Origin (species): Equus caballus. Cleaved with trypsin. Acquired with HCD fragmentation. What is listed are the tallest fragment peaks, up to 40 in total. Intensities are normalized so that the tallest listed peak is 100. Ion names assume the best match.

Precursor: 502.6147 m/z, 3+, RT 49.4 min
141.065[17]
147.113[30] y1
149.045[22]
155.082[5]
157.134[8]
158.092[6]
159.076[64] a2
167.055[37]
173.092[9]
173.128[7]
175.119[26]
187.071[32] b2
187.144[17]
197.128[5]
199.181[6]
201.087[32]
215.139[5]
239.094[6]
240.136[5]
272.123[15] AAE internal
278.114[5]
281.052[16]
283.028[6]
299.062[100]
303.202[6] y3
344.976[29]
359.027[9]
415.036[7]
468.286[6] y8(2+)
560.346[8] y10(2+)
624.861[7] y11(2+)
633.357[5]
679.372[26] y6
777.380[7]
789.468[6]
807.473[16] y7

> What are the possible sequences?
DAAEAIKKYNVGVK - 99%

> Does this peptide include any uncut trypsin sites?
2 (after K7 and K8).

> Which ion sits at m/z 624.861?
Peak m/z 624.861 -> y11(2+): the last 11 residues (EAIKKYNVGVK), charge 2+.